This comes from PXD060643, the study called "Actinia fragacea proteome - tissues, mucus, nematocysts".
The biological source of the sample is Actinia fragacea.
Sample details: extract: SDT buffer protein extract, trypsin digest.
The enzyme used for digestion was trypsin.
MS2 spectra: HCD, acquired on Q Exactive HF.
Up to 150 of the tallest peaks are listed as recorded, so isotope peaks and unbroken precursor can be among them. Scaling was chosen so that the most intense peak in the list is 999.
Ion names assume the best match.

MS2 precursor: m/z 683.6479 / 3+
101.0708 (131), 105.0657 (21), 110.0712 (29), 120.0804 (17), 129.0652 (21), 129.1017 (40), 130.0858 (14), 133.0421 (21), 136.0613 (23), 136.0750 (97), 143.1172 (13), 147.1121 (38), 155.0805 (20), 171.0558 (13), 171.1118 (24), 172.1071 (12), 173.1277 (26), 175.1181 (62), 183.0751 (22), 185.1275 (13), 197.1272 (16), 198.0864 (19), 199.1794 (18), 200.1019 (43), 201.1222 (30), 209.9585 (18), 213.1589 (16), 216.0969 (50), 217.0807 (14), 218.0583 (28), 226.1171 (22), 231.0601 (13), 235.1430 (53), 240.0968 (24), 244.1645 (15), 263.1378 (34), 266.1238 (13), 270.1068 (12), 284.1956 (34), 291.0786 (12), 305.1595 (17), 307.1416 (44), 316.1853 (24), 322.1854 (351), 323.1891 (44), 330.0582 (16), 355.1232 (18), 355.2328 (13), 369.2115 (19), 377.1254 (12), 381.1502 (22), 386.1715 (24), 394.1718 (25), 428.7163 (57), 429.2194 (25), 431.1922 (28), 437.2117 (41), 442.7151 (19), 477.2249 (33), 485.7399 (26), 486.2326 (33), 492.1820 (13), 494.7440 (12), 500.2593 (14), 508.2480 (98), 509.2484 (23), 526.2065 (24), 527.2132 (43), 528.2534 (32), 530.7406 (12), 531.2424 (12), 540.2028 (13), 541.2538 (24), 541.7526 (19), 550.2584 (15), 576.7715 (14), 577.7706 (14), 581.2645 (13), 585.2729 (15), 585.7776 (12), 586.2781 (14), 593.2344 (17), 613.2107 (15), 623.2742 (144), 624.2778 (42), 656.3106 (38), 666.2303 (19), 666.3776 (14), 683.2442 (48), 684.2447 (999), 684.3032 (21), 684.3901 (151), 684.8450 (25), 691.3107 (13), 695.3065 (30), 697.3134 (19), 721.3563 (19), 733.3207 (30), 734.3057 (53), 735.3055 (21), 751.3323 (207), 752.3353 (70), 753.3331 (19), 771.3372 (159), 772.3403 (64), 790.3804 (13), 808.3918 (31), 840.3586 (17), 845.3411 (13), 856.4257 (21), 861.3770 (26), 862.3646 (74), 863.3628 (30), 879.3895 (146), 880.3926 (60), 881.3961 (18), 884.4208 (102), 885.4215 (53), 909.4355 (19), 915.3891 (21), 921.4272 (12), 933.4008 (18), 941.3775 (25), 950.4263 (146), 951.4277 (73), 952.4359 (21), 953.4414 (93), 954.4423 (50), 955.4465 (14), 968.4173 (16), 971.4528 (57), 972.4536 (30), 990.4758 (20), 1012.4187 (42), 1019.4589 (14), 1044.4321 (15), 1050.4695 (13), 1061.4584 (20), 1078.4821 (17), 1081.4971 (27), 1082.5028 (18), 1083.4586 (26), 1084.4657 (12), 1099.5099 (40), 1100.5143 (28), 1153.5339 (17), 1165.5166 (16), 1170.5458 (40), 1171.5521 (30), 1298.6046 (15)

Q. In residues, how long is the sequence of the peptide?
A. Number of residues: 18.

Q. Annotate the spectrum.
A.
175.1181 → y1 +R
322.1854 → y2 +F
437.2117 → y3 +D
508.2480 → y4 +A
623.2742 → y5 +D
751.3323 → y6 +Q
879.3895 → y7 +Q
950.4263 → y8 +A
1078.4821 → y9 +Q
1165.5166 → y10 +S
697.3134 → y12^2 +DL
263.1378 → b2 +YV
528.2534 → b4 +QH
585.2729 → b5 +G
656.3106 → b6 +A
771.3372 → b7 +D
386.1715 → b7^2
884.4208 → b8 +L
442.7151 → b8^2
971.4528 → b9 +S
486.2326 → b9^2
1099.5099 → b10 +Q
550.2584 → b10^2
1170.5458 → b11 +A
1298.6046 → b12 +Q
305.1595 → y2-NH3
733.3207 → y6-H2O
734.3057 → y6-NH3
861.3770 → y7-H2O
862.3646 → y7-NH3
431.1922 → y7-H2O^2
933.4008 → y8-NH3
1061.4584 → y9-NH3
530.7406 → y9-H2O^2
953.4414 → b9-H2O
477.2249 → b9-H2O^2
1081.4971 → b10-H2O
541.2538 → b10-H2O^2
576.7715 → b11-H2O^2
235.1430 → a2
500.2593 → a4
856.4257 → a8
129.0652 → internal-GA
172.1071 → internal-QA-CO
173.1277 → internal-LS-CO
198.0864 → internal-SQ-H2O
200.1019 → internal-QA
201.1222 → internal-LS
216.0969 → internal-SQ
266.1238 → internal-QH
381.1502 → internal-HGAD
101.0708 → imm. Q
110.0712 → imm. H
120.0804 → imm. F
136.0750 → imm. Y
323.1891 → y2 13C
509.2484 → y4 13C
531.2424 → y9-H2O^2 13C
541.7526 → b10-H2O^2 13C
624.2778 → y5 13C
735.3055 → y6-NH3 13C
752.3353 → y6 13C
753.3331 → y6 13C2
772.3403 → b7 13C
863.3628 → y7-NH3 13C
880.3926 → y7 13C
881.3961 → y7 13C2
885.4215 → b8 13C
951.4277 → y8 13C
952.4359 → y8 13C2
954.4423 → b9-H2O 13C
955.4465 → b9-H2O 13C2
972.4536 → b9 13C
1082.5028 → b10-H2O 13C
1100.5143 → b10 13C
1171.5521 → b11 13C

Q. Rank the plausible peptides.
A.
- YVQHGADLSQAQQDADFR, 99%